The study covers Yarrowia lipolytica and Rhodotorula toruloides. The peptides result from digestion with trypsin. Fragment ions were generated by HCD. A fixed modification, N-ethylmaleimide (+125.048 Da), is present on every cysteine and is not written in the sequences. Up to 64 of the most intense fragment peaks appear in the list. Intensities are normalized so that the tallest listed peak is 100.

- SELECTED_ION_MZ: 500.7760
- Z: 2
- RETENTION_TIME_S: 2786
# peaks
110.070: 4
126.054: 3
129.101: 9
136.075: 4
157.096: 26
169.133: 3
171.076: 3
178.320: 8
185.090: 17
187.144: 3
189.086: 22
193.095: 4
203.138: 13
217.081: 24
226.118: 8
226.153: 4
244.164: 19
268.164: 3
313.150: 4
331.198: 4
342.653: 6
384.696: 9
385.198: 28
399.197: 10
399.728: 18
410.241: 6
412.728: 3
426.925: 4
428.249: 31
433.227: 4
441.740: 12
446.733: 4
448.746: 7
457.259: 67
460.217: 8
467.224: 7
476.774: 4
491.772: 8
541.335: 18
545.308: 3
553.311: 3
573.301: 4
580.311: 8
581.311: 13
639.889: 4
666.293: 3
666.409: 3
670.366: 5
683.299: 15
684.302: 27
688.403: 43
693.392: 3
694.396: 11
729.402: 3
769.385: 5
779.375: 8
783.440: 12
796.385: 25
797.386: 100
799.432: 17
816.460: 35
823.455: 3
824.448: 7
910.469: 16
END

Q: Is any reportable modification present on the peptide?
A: No, none to report.

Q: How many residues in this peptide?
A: It has 9 residues.

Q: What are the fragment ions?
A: 244.164 -> y2 +PK, 331.198 -> y3 +S, 428.249 -> y4 +P, 541.335 -> y5 +L, 688.403 -> y6 +F, 816.460 -> y7 +Q, 457.259 -> y8^2 +P, 185.090 -> b2 +SP, 313.150 -> b3 +Q, 460.217 -> b4 +F, 573.301 -> b5 +L, 129.101 -> y1-H2O, 226.153 -> y2-H2O, 410.241 -> y4-H2O, 799.432 -> y7-NH3, 399.728 -> y7-H2O^2, 448.746 -> y8-NH3^2, 157.096 -> a2, 545.308 -> a5, 491.772 -> parent-H2O^2, 226.118 -> int PQ

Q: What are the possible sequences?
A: {"SPQFLPSPK": 0.99}

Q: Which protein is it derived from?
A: RHTO0S01e06634g1_1 (RHTO0S_01e06634g, A0A061AF46, Rhodotorula toruloides), residues 1078 to 1086 (shared; other genes: 1).